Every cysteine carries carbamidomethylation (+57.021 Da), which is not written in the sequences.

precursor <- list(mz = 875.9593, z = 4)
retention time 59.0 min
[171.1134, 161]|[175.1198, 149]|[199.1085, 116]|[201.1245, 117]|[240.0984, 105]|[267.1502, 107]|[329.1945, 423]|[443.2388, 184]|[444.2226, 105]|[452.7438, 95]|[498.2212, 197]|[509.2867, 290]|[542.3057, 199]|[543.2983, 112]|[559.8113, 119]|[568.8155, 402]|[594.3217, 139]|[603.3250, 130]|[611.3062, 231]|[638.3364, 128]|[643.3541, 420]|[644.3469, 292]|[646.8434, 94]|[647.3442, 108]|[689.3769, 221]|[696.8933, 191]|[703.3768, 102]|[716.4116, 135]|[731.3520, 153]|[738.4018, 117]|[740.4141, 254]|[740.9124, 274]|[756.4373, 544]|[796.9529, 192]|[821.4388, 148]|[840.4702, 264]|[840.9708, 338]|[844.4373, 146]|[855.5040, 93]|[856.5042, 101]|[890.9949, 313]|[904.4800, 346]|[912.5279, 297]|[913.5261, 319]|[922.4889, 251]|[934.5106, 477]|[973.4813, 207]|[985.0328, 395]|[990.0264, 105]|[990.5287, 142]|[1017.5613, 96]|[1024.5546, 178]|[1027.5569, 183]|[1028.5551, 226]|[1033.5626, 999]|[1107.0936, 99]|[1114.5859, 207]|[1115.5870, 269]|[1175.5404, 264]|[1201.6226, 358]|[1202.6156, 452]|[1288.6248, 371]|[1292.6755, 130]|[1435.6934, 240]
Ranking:
1. FFGEHLLESDLFPTSTSLSPFYLRPPSFLR	almost certain
Modified residues: none | Molecular formula: C167H242N38O45 | Calculated monoisotopic mass: 3499.7816 Da | Precursor mass error: +7.6 ppm | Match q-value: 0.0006 | From protein: Alpha-crystallin B chain (CRYAB, P02511) | Specificity: one end was not made by the enzyme | Order taken from the database: F1-L6, S9-D10, P20-R24, P25-L29
Fragment ions: y1 = 175.1198, a2 = 267.1502, y18^3+ = 689.3769, y11^2+ = 696.8933, y6 = 716.4116, b6 = 731.3520, y19^3+ = 738.4018, y12^2+ = 740.4141, y12^2+ M+1 = 740.9124, y13^2+ = 796.9529, y14^2+ = 840.4702, y14^2+ M+1 = 840.9708, b7 = 844.4373, y15^2+ = 890.9949, y16^2+ = 934.5106, b8 = 973.4813, y17^2+ = 985.0328, y18-H2O^2+ = 1024.5546, y18^2+ = 1033.5626, y19^2+ = 1107.0936, b10 = 1175.5404, b11 = 1288.6248, b12 = 1435.6934

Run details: In terms of species, the sample is from Homo sapiens. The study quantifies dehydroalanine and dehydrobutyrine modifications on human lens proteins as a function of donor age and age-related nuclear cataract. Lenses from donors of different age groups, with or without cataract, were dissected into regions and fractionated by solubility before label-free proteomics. Experimental condition: material: lens fiber cells; extract: urea-insoluble fraction; lens region: outer nucleus. The sample was digested using trypsin. Spectra were acquired by HCD fragmentation; the instrument was Q Exactive.